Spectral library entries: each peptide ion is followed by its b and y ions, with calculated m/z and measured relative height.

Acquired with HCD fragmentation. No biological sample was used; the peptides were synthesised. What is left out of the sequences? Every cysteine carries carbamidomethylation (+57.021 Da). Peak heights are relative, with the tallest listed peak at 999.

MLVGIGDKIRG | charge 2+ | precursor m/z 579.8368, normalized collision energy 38
245.132	619	b2+
323.188	70	y6++
344.200	50	b3+
345.224	70	y3+
379.730	70	y7++
401.222	70	b4+
408.240	220	y8++
457.775	140	y9++
473.319	999	y4+
588.346	40	y5+
645.368	549	y6+
758.452	150	y7+
815.473	839	y8+
914.542	509	y9+
1027.626	40	y10+

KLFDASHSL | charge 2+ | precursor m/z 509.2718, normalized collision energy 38
110.071	999	imm H
132.102	94	y1+
219.134	156	y2+
242.186	109	b2+
356.193	390	y3+
389.255	47	b3+
400.208	62	b7++
443.225	109	y4+
443.725	31	b8++
504.282	31	b4+
514.262	94	y5+
629.289	78	y6+
662.351	94	b6+
776.357	156	y7+
889.441	62	y8+

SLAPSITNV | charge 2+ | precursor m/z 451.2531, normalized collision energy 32
118.086	340	y1+
201.123	999	b2+
232.129	180	y2+
272.160	240	b3+
333.177	70	y3+
369.213	70	b4+
456.245	110	b5+
569.329	30	b6+
630.346	120	y6+
701.383	80	y7+

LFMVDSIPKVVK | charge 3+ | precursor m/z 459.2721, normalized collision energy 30
147.113	130	y1+
173.128	60	y3++
246.181	90	y2+
261.160	330	b2+
285.702	90	y5++
345.250	90	y3+
385.760	50	y7++
392.200	40	b3+
443.274	100	y8++
473.345	40	y4+
492.808	230	y9++
558.328	250	y10++
570.397	999	y5+
631.862	90	y11++
683.481	90	y6+
770.513	320	y7+
885.540	949	y8+
984.609	370	y9+

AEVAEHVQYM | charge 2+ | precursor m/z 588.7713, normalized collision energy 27
150.058	440	y1+
201.087	909	b2+
300.155	170	b3+
313.122	709	y2+
371.193	40	b4+
432.714	100	b8++
441.180	20	y3+
488.731	30	y8++
514.246	40	b9++
540.249	20	y4+
637.294	170	b6+
677.308	80	y5+
736.362	310	b7+
806.350	110	y6+
864.421	999	b8+
877.387	410	y7+
976.456	519	y8+
1027.484	270	b9+
1105.498	20	y9+

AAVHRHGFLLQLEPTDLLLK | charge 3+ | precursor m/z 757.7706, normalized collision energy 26
147.113	97	y1+
242.150	64	b3+
260.197	129	y2+
400.250	97	y7++
438.733	193	b8++
486.365	97	y4+
495.275	483	b9++
535.310	64	b5+
551.817	516	b10++
615.846	999	b11++
672.388	548	b12++
736.910	935	b13++
799.492	612	y7+
893.473	226	b16++
928.535	387	y8+
947.051	64	y16++
950.015	161	b17++
989.543	97	b9+
1006.557	226	b18++
1015.581	97	y17++
1041.619	354	y9+
1063.099	97	b19++
1102.627	97	b10+
1169.678	161	y10+
1282.762	97	y11+